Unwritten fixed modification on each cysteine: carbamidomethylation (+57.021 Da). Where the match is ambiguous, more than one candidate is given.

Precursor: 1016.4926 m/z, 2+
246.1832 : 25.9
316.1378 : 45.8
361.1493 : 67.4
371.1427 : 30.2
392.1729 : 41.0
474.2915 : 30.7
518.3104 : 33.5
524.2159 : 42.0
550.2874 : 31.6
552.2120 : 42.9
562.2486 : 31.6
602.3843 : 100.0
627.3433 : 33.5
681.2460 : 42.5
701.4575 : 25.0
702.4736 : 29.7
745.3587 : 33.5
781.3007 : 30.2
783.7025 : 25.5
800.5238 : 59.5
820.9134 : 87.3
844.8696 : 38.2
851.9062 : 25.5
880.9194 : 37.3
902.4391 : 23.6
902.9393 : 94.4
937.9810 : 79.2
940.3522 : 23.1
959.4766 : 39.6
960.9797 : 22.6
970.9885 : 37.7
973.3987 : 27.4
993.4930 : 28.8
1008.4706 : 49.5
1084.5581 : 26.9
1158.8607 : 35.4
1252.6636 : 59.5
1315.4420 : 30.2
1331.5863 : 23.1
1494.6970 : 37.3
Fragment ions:
602.3843  y(5)
820.9134  y(13)++
800.5238  y(7)
1252.6636  y(10)
552.2120  b(4)
681.2460  b(5)
524.2159  a(4)
474.2915  y(4)
246.1832  y(2)
701.4575  y(6)
902.4391  y(14)++
940.3522  b(7)
Interpretation: DIYCEVCEYVVKEVVK
Reliability: 0.99
Formula: C90H142N20O29S2
Error: +0.7 ppm
Matched intensity: 35%
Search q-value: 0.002
Specificity: one end was not made by the enzyme
Order not fixed by the main ion series: D1-I2, E8-Y9, E13-V14, V15-K16

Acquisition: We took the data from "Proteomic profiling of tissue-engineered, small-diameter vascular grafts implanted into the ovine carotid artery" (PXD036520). Material from Ovis aries was analysed. Proteomic profiling of biodegradable small-diameter tissue-engineered vascular grafts explanted from the sheep carotid artery after long-term implantation, to find molecular signatures of graft remodelling or failure. Grafts are compared with intact contralateral carotid arteries from the same animals. Digestion enzyme: trypsin. The data come from timsTOF Pro.